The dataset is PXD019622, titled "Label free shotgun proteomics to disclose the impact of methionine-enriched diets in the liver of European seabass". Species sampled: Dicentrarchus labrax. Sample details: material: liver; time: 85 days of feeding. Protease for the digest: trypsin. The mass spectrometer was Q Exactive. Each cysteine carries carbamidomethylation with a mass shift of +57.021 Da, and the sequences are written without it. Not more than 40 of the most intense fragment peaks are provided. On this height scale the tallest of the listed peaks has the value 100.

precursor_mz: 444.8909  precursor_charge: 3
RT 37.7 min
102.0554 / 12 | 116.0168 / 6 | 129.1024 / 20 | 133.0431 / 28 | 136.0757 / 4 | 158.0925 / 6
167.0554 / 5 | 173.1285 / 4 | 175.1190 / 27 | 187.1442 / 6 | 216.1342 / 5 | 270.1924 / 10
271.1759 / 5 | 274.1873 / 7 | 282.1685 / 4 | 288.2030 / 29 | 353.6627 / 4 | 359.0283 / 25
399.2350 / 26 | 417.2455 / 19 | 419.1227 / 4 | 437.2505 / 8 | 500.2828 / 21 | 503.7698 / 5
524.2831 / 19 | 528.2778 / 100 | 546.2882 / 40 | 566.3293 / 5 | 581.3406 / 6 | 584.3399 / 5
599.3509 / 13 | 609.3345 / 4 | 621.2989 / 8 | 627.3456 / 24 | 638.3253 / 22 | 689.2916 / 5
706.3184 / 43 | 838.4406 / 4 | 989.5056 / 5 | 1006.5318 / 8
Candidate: RLEEVCEELR (high)
Chemical formula: C54H93N17O20S
Monoisotopic mass: 1331.6503 Da
Explained intensity: 70%
Neutral mass: 1331.651 Da
Order not fixed by the main ion series: R1-L2
Identified fragments: {"b4": 528.2778, "y5": 706.3184, "y4": 546.2882, "y2": 288.2030, "immonium C(cam)": 133.0431, "y1": 175.1190, "b3": 399.2350, "b5": 627.3456, "a4": 500.2828, "y3": 417.2455, "a5": 599.3509, "immonium E": 102.0554, "b2": 270.1924, "y1-NH3": 158.0925, "y5-NH3": 689.2916, "y2-NH3": 271.1759, "y5++": 353.6627, "internal-CEE": 419.1227, "b5-H2O": 609.3345}